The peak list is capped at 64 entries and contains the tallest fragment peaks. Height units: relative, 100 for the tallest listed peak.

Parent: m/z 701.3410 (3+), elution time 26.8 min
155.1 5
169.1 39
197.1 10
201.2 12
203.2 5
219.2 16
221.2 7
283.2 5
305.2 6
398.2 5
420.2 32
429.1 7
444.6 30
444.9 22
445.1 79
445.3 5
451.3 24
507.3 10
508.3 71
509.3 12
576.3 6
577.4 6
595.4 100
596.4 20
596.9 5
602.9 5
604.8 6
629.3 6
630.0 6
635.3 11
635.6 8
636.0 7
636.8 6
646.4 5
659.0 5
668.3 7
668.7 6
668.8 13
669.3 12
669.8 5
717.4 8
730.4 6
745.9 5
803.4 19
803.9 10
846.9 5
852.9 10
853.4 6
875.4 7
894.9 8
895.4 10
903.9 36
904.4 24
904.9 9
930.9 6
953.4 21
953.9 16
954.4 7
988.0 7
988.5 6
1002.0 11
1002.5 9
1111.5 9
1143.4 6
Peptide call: (itraq8)-M(ox)GC(cam)PQC(cam)GHVSSEK(itraq8) picked at isotope +1
P(correct): 0.75
Runners-up: (itraq8)-DSSHSEDSEGTTNK(itraq8), 0.05
The fragments do not clearly separate these candidates.
Ions assigned (first sequence): 451.3 y1 | 595.4 y8-18^2+ | 668.3 y9^2+ | 669.3 b3 | 717.4 y10^2+ | 853.4 y5 | 1111.5 b7

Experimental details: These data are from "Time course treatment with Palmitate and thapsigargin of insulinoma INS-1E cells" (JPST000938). Sample from Rattus rattus. Sample conditions: material: INS-1E insulinoma cells; strain: INS-1E. The proteins underwent trypsin digestion. Fragment spectra were generated by HCD and measured on LTQ Orbitrap Velos. Fragment masses are of low resolution, good to about 0.5 m/z.